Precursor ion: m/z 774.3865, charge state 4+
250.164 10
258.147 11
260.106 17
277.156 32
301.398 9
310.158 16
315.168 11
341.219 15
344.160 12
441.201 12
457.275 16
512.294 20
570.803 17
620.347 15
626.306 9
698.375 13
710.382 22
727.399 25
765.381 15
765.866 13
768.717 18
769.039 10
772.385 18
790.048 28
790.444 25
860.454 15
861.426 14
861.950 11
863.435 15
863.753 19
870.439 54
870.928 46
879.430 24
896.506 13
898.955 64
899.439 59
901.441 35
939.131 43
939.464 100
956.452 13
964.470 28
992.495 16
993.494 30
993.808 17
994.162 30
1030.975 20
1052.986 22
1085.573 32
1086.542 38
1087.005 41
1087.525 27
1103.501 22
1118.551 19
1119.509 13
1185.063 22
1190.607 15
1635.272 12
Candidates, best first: {"ILNVTGEPVDEMGPVK[+226.0776]AQEYWSIHR": "35%"}
Annotated peaks: 898.955 y(13)^2, 870.439 y(12)^2, 964.470 y(14)^2, 790.048 y(18)^3, 727.399 b(7), 710.382 b(7)-17, 512.294 y(4), 1118.551 y(8), 772.385 y(10)^2, 341.219 b(3), 698.375 y(5), 441.201 internal EPVD, 258.147 internal VTG, 315.168 internal NVT

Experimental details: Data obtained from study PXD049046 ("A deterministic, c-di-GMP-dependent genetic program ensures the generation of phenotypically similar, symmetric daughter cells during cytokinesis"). The sample originates from Myxococcus xanthus. Sample conditions: material: cells; treatment: biotin 100 µM and cephalexin 35 µg/ml; time: 4 h; medium: 1% CTT liquid medium; extract: streptavidin enrichment of biotinylated proteins, on-bead tryptic digest. Cleavage enzyme: trypsin. Acquisition details: instrument Orbitrap Exploris 480, fragmentation HCD.